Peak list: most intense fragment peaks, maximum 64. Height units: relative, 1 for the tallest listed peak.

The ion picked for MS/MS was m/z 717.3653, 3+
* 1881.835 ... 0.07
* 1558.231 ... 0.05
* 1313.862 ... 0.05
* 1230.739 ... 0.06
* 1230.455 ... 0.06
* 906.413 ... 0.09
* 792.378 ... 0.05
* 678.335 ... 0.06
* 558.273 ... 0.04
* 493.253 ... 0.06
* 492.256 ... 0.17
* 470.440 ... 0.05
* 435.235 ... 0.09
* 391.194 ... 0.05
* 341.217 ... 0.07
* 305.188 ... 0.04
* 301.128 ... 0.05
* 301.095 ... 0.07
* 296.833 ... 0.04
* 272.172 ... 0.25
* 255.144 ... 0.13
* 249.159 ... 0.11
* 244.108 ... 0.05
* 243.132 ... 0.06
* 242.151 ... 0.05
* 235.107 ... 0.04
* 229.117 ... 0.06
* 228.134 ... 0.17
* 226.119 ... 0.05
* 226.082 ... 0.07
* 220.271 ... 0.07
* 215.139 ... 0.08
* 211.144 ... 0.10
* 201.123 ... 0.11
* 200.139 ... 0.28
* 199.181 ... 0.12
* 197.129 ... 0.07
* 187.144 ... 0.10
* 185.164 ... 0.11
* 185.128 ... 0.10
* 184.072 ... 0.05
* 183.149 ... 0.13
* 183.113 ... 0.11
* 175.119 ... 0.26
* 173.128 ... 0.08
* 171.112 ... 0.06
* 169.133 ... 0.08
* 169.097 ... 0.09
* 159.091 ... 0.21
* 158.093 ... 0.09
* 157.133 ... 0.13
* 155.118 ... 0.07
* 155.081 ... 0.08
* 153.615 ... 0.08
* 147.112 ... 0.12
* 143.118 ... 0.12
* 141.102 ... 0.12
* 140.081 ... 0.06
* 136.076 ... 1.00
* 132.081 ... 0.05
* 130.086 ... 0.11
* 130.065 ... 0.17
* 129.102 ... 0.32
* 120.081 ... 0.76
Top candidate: NLLNQGIDVYLNNWGYPR as its M+1 isotope
Assignment confidence: 90%
Competing matches: none close
PTMs: none
Monoisotopic mass: 2148.0752 Da
Share of listed intensity explained: 38%
Bond coverage: 9 of 17
Order not shown by the fragments: N1-L2, N4-L11
Peak annotations:
136.076	Imm-Y
158.093	y1-NH3+
159.091	Imm-W
175.119	y1+
200.139	a2+
228.134	b2+
255.144	y2-NH3+
272.172	y2+
341.217	b3+
391.194	internal YLN
435.235	y3+
492.256	y4+
678.335	y5+
792.378	y6+
906.413	y7+

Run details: Recorded for this sample: organism: wastewater treatment plant microbial community; extract: total protein, tryptic peptides. Protease used: trypsin. MS2 spectra: HCD, acquired on Q Exactive Plus.